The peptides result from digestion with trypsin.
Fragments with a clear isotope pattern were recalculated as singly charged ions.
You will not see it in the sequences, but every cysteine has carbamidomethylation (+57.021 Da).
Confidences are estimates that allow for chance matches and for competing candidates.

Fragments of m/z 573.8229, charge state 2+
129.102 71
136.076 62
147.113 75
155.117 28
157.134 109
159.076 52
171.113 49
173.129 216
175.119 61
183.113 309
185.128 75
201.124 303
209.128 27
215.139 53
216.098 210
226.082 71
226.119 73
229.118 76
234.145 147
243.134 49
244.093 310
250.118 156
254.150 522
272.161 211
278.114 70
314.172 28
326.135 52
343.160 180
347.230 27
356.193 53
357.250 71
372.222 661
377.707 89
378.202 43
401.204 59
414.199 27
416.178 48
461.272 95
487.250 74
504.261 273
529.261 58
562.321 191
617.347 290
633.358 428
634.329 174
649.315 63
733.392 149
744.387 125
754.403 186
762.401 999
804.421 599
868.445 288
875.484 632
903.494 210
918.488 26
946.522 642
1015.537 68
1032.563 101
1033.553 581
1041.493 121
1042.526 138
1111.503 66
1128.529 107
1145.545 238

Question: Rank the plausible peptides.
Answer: LSALEATNISK
Probability correct: 99%
Runners-up: none in contention

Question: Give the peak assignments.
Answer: y1-H2O 129.102; y1 147.113; internal-AL-CO 157.134; internal-SA 159.076; a2 173.129; b2-H2O 183.113; internal-AL 185.128; b2 201.124; internal-LE-CO 215.139; internal-TN 216.098; y2 234.145; internal-LE 243.134; b3-H2O 254.150; b3 272.161; internal-ALE 314.172; y3 347.230; internal-SALE 401.204; internal-EATN 416.178; y4 461.272; y5 562.321; y6 633.358; y7-H2O 744.387; y7 762.401; y8 875.484; y9 946.522; y10-H2O 1015.537; y10 1033.553

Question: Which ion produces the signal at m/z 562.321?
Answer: m/z 562.321 represents y5, namely the last 5 residues (TNISK), charge 1+.

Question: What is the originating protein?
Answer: Cytoplasmic tRNA 2-thiolation protein 2 (LOC113496315, A0A7E5VSG3, Trichoplusia ni), residues 160 to 170.